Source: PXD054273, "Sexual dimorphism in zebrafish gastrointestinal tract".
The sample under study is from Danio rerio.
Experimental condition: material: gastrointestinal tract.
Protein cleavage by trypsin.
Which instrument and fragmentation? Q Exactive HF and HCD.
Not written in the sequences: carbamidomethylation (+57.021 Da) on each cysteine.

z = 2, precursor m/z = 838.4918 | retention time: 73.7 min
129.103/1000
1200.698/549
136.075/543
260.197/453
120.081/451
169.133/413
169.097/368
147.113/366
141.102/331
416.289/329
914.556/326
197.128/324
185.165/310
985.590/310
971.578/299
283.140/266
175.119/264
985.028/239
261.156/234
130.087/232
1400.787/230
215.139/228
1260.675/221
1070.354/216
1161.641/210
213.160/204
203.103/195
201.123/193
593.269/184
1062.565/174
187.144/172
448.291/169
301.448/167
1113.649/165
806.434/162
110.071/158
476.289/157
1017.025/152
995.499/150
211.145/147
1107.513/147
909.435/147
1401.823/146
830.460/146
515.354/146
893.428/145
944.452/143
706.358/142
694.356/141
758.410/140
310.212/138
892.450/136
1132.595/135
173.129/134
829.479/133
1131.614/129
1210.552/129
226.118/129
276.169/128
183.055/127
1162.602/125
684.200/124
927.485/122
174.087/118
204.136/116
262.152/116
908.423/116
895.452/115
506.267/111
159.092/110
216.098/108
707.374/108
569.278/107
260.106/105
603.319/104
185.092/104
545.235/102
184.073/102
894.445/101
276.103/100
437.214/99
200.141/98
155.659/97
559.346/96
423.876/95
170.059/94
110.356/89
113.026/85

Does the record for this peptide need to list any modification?
None to report.

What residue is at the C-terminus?
Lysine (K)

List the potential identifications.
KFSISQATAQVVGVLK [99%]

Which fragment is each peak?
- 120.08: immonium F
- 129.10: y1-H2O
- 130.09: y1-NH3
- 147.11: y1
- 260.20: y2
- 276.17: b2
- 416.29: y4
- 448.29: a4
- 476.29: b4
- 515.35: y5
- 829.48: p-H2O++
- 914.56: y9
- 985.59: y10
- 1062.57: b10
- 1113.65: y11
- 1161.64: b11
- 1200.70: y12
- 1260.68: b12
- 1400.79: y14

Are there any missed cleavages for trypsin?
1, on the C-terminal side of K1.

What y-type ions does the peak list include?
y1, y2, y4, y5, y9, y10, y11, y12 and y14.

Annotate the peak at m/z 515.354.
The annotation at m/z 515.354 is y5, which stands for the last 5 residues (VGVLK), charge 1+.